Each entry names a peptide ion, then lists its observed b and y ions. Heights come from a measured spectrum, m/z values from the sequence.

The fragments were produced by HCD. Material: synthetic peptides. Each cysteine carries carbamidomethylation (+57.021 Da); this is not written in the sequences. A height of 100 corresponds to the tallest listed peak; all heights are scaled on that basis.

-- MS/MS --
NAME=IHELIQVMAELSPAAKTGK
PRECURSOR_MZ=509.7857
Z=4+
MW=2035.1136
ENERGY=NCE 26
# peak_mz;Int.;ion
147.113;3;y1
204.134;1;y2
251.150;3;b2
303.684;4;b5++
305.182;2;y3
336.706;17;y7++
358.205;3;y11+++
367.713;27;b6++
401.885;18;y12+++
417.248;20;b7++
433.277;2;y4
434.908;3;y13+++
436.764;17;y9++
477.594;1;y14+++
482.768;4;b8++
493.277;25;b4
501.285;32;y10++
504.314;3;y5
518.286;3;b9++
536.803;100;y11++
575.351;2;y6
602.324;65;y12++
606.361;31;b5
641.684;1;y18+++
651.858;34;y13++
672.404;29;y7
715.887;3;y14++
734.420;36;b6
759.436;18;y8
833.488;30;b7
872.520;7;y9
964.528;1;b8
1001.563;3;y10
1072.600;2;y11

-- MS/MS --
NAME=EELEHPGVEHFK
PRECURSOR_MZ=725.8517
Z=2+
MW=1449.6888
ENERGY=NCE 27
# peak_mz;Int.;ion
259.092;13;b2
294.181;20;y2
431.240;10;y3
475.746;18;y8++
501.219;8;b4
579.265;29;b10++
596.809;15;y10++
638.278;39;b5
661.330;10;y11++
716.373;10;y6
813.425;100;y7
950.484;19;y8
1020.463;10;b9
1079.527;11;y9
1157.522;14;b10

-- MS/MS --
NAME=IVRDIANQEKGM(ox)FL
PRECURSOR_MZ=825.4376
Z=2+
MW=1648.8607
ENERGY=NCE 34
# peak_mz;Int.;ion
132.102;1;y1
213.160;10;b2
279.170;39;y2
369.261;14;b3
391.730;8;b7++
426.206;8;y3
455.759;8;b8++
483.227;4;y4
484.288;42;b4
520.280;7;b9++
527.255;3;y9++
584.328;4;b10++
597.372;29;b5
611.322;18;y5
612.838;82;b11++
668.409;46;b6
686.356;25;b12++
719.361;3;y12++
740.365;5;y6
759.890;4;b13++
768.896;8;y13++
782.452;59;b7
910.510;51;b8
982.466;2;y8
1039.553;100;b9
1053.503;2;y9
1167.648;54;b10
1224.670;13;b11
1371.705;1;b12

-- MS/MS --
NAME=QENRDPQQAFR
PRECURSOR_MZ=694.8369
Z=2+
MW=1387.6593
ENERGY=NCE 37
# peak_mz;Int.;ion
175.119;36;y1
258.108;3;b2
528.253;4;b4
566.286;20;y9++
643.279;46;b5
746.394;100;y6
861.421;5;y7
868.391;4;b7

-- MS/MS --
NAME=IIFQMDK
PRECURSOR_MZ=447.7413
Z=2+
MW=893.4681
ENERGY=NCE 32
# peak_mz;Int.;ion
147.113;12;y1
227.175;16;b2
262.140;21;y2
334.657;1;y5++
393.180;49;y3
521.239;13;y4
668.307;100;y5
781.391;32;y6

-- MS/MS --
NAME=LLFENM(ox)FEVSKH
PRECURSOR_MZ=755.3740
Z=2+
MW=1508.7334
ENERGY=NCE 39
# peak_mz;Int.;ion
156.077;100;y1
227.175;38;b2
284.172;10;y2
371.204;20;y3
373.695;1;y6++
374.244;2;b3
447.213;1;y7++
470.272;10;y4
503.286;1;b4
504.234;2;y8++
568.756;1;y9++
599.315;5;y5
617.329;1;b5
642.290;1;y10++
746.383;6;y6
893.419;2;y7
1007.461;2;y8
1136.504;1;y9
1283.573;1;y10

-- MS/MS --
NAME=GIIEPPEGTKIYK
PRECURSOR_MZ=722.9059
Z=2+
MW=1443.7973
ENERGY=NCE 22
# peak_mz;Int.;ion
147.113;3;y1
171.113;5;b2
284.197;25;b3
310.176;5;y2
413.239;25;b4
510.292;2;b5
516.790;83;y9++
581.311;11;y10++
637.853;24;y11++
709.424;2;y6
935.520;8;y8
1032.572;100;y9
1135.636;3;b11
1161.615;15;y10
1274.699;3;y11

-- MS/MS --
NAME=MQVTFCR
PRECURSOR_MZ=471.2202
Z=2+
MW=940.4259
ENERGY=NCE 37
# peak_mz;Int.;ion
175.119;25;y1
260.106;43;b2
292.136;1;y4++
335.150;13;y2
359.175;1;b3
482.218;23;y3
583.266;67;y4
682.334;100;y5
810.393;21;y6

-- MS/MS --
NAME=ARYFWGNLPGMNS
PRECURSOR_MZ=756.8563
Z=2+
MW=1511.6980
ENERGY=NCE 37
# peak_mz;Int.;ion
106.050;2;y1
220.093;26;y2
228.146;11;b2
351.133;8;y3
391.209;3;b3
505.208;60;y5
538.277;13;b4
724.357;14;b5
781.378;15;b6
895.421;100;b7
1008.505;35;b8
1162.579;21;b10
1293.620;4;b11

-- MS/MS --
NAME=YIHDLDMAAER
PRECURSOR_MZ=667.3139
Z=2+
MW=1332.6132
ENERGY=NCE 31
# peak_mz;Int.;ion
175.119;23;y1
277.155;2;b2
304.162;1;y2
375.199;1;y3
414.214;12;b3
446.236;2;y4
529.240;100;y9++
529.241;100;b4
577.276;11;y5
585.782;7;y10++
642.325;2;b5
692.303;9;y6
757.352;2;b6
805.387;12;y7
920.414;24;y8
959.429;1;b8
1030.466;1;b9
1057.473;12;y9

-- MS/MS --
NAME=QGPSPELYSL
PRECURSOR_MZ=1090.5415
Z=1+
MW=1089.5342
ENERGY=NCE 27
# peak_mz;Int.;ion
186.087;1;b2
219.134;2;y2
283.140;3;b3
370.172;8;b4
382.197;2;y3
467.225;2;b5
495.281;6;y4
596.267;18;b6
709.352;36;b7
721.377;100;y6
808.409;2;y7
872.415;49;b8
905.461;38;y8
959.447;16;b9
962.483;10;y9

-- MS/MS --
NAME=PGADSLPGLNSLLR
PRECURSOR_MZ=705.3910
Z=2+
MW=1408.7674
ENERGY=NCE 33
# peak_mz;Int.;ion
155.081;8;b2
175.119;4;y1
226.119;10;b3
288.203;1;y2
341.146;31;b4
401.287;1;y3
428.178;8;b5
435.264;3;y8++
488.319;2;y4
491.806;1;y9++
541.262;6;b6
602.362;3;y5
638.314;1;b7
715.446;1;y6
772.468;5;y7
869.520;100;y8
982.604;7;y9
1069.636;9;y10
1184.663;5;y11
1255.700;3;y12
1312.722;6;y13

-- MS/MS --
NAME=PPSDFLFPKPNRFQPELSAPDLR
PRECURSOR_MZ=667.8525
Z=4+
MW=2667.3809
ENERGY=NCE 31
# peak_mz;Int.;ion
175.119;13;y1
250.645;6;y4++
288.203;100;y2
397.172;10;b4
499.269;9;y9++
500.283;18;y4
544.240;13;b5
571.320;7;y5
590.310;5;b15+++
622.339;12;y16+++
633.325;9;b16+++
657.324;24;b6
658.352;25;y6
671.362;13;y17+++
771.436;14;y7
772.406;10;b13++
794.402;10;b21+++
804.393;24;b7
820.431;78;y14++
825.432;9;y21+++
836.436;15;b14++
857.783;32;y22+++
901.445;6;b8
933.005;24;y16++
949.483;14;b16++
997.531;9;y9
1006.539;14;y17++

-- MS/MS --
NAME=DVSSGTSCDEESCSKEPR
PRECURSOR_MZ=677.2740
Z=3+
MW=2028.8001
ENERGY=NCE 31
# peak_mz;Int.;ion
215.103;42;b2
272.172;43;y2
302.135;11;b3
401.214;10;y3
432.206;7;y7++
616.341;7;y5
618.762;7;y10++
698.777;15;y11++
742.293;39;y12++
792.817;15;y13++
821.328;49;y14++
863.404;9;y7
864.844;39;y15++
908.360;100;y16++
992.447;9;y8
1121.489;6;y9
1236.516;5;y10